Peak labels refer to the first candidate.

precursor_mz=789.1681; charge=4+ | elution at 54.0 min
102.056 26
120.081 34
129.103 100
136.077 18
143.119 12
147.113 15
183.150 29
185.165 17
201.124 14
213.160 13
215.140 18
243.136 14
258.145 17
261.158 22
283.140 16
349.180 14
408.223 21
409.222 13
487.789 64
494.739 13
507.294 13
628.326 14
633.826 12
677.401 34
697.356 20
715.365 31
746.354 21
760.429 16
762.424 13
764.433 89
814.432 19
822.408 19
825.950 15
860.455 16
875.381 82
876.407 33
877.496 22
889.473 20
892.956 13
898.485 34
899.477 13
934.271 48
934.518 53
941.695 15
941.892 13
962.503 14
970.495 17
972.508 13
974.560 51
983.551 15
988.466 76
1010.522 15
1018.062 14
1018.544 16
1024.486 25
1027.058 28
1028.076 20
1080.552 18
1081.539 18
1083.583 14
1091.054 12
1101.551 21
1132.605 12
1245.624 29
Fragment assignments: y1 = 147.11; y2 = 261.16; y3 = 408.22; y4 = 507.29; y6 = 677.40; y7 = 764.43; y9 = 974.56; y9 2+ = 487.79; y15 2+ = 760.43; y17 2+ = 898.49; y19 2+ = 983.55; y20 2+ = 1027.06; y21 2+ = 1083.58; b2 = 258.15; b7 = 875.38; b8 = 988.47; b8 2+ = 494.74; b9 = 1101.55; b11 = 1245.62; y1-H2O = 129.10; y17-H2O 2+ = 889.47; y20-H2O 2+ = 1018.06; y20-NH3 2+ = 1018.54; b20-H2O 2+ = 1081.54; LV-CO internal = 185.17; LS internal = 201.12; LV internal = 213.16; LE-CO internal = 215.14; LE internal = 243.14; immonium E = 102.06; immonium F = 120.08
Best hit: KEEDMLEILSGIFEGKTTGTPISGLVFNK [0.99]
Modifications: none
Formula: C141H229N33O46S
Error: +3.7 ppm
Cleavages seen: 15 of 28
From protein: Chorismate synthase (aroC, Q6LXL7)

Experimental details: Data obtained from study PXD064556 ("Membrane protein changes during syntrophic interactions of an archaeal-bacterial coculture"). Species listed for the study: Nitratidesulfovibrio vulgaris str. Hildenborough and Methanococcus maripaludis S2. The sample: treatment: monoculture; material: whole cells; medium: CCMA medium, anaerobic, 37 °C; time: stationary phase. The enzyme used for digestion was trypsin. The fragmentation method was HCD, and the measurements were made on Orbitrap Exploris 480.